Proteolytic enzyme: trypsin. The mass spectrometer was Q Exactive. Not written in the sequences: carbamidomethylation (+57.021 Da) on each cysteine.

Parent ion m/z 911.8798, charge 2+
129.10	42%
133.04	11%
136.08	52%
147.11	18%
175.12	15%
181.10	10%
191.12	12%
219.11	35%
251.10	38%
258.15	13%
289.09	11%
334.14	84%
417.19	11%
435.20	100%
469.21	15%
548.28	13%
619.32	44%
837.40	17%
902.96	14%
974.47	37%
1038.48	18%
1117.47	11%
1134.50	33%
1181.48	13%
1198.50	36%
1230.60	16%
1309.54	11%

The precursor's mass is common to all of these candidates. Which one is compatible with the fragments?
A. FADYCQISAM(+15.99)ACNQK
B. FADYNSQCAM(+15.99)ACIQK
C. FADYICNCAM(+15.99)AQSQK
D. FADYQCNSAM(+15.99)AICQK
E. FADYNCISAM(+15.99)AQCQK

FADYQCNSAM(+15.99)AICQK, listed as D. Matched b and y ions: 4 for A, 6 for B, 3 for C, 9 for D and 4 for E.

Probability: 0.99
Peak identities:
  147.11 y(1)
  435.20 y(3)
  548.28 y(4)
  619.32 y(5)
  837.40 y(7)
  1038.48 y(9)
  1198.50 y(10)
  219.11 b(2)
  334.14 b(3)
  129.10 y(1)-H2O
  258.15 y(2)-NH3
  417.19 y(3)-H2O
  974.47 y(9)-CH4SO
  1134.50 y(10)-CH4SO
  1181.48 y(10)-NH3
  1309.54 y(11)-NH3
  191.12 a(2)
  289.09 internal QC
  133.04 imm C(cam)
  136.08 imm Y